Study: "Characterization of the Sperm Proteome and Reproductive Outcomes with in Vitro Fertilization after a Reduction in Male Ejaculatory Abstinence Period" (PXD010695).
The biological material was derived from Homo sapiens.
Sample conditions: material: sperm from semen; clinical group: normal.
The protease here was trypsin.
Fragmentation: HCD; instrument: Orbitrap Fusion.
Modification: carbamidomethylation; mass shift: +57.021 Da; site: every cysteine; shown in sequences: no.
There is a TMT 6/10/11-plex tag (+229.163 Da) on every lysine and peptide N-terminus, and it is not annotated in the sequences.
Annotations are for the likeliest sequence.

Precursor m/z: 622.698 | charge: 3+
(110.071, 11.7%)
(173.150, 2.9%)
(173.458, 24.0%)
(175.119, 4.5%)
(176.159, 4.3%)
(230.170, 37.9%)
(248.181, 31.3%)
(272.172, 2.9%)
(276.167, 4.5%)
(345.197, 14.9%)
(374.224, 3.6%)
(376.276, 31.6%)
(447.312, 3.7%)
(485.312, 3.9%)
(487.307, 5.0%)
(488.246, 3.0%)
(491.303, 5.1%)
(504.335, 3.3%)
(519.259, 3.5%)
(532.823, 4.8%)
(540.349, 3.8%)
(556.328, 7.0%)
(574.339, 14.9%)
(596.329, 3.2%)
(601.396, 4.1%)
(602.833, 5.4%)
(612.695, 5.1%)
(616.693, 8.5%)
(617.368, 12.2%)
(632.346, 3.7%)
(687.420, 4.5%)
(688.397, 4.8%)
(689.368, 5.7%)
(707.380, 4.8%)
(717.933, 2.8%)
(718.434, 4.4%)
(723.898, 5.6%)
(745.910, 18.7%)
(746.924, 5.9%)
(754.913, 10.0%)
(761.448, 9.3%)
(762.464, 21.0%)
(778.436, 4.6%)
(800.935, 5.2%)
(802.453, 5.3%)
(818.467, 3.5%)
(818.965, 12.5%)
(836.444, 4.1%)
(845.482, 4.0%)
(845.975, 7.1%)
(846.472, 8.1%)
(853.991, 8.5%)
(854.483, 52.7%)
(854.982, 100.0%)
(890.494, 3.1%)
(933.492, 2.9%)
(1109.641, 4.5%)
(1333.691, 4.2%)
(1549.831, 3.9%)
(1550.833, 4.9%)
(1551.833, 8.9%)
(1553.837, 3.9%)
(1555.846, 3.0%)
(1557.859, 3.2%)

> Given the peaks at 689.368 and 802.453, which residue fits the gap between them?
The distance between the peaks is 113.085, which fits the residue mass of leucine or isoleucine (L/I), 113.084.

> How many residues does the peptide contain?
A total of 11 residues.

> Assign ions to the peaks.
{"cleaved tag": 230.170, "y1": 376.276, "b10 2+": 745.910, "b1": 345.197, "y10 2+": 761.448, "precursor-H2O 3+": 616.693, "b5": 689.368, "b6": 802.453, "y2": 491.303, "b9 2+": 688.397, "y5 2+": 532.823, "y9 2+ isotope": 718.434, "b4": 632.346, "b3": 519.259, "y9 2+": 717.933}

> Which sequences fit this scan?
DSSLGLSKEDK
Certainty: 99%

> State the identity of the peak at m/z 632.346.
m/z 632.346 = b4; the first 4 residues (DSSL), charge 1+.

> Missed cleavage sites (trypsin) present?
Missed cleavage count: 1; located after K8.

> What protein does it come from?
Phosphatidylinositol 4-phosphate 3-kinase C2 domain-containing subunit alpha (PIK3C2A, O00443), residues 882 to 892.